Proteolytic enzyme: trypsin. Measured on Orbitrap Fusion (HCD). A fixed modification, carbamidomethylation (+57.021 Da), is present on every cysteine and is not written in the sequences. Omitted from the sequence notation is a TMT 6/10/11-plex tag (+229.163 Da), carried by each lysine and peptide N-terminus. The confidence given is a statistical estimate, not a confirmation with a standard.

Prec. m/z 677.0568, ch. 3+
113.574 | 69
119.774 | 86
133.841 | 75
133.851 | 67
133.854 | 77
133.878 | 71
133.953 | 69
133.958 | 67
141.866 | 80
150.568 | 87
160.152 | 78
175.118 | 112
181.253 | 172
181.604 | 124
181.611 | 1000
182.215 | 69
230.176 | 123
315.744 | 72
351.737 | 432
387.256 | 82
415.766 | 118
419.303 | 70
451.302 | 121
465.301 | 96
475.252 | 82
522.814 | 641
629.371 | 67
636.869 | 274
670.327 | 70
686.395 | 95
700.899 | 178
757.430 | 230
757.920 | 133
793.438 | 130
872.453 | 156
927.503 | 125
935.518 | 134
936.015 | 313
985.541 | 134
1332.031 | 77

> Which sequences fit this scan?
KDAGVDIDAGNALVGR
ID confidence: 99%

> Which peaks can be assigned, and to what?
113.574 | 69 [unassigned]
119.774 | 86 [unassigned]
133.841 | 75 [unassigned]
133.851 | 67 [unassigned]
133.854 | 77 [unassigned]
133.878 | 71 [unassigned]
133.953 | 69 [unassigned]
133.958 | 67 [unassigned]
141.866 | 80 [unassigned]
150.568 | 87 [unassigned]
160.152 | 78 [unassigned]
175.118 | 112 [y1+]
181.253 | 172 [unassigned]
181.604 | 124 [unassigned]
181.611 | 1000 [unassigned]
182.215 | 69 [unassigned]
230.176 | 123 [unassigned]
315.744 | 72 [unassigned]
351.737 | 432 [b2++]
387.256 | 82 [b3++]
415.766 | 118 [b4++]
419.303 | 70 [unassigned]
451.302 | 121 [unassigned]
465.301 | 96 [b5++]
475.252 | 82 [unassigned]
522.814 | 641 [b6++]
629.371 | 67 [y6+]
636.869 | 274 [b8++]
670.327 | 70 [unassigned]
686.395 | 95 [y7+]
700.899 | 178 [b10++]
757.430 | 230 [y8+]
757.920 | 133 [b11++]
793.438 | 130 [b12++]
872.453 | 156 [y9+]
927.503 | 125 [unassigned]
935.518 | 134 [unassigned]
936.015 | 313 [unassigned]
985.541 | 134 [y10+]
1332.031 | 77 [unassigned]

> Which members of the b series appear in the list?
b2, b3, b4, b5, b6, b8, b10, b11 and b12.

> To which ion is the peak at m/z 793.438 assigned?
The ion at m/z 793.438 is b12++, corresponding to the first 12 residues (KDAGVDIDAGNA), charge 2+.

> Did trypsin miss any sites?
After K1; 1 in total.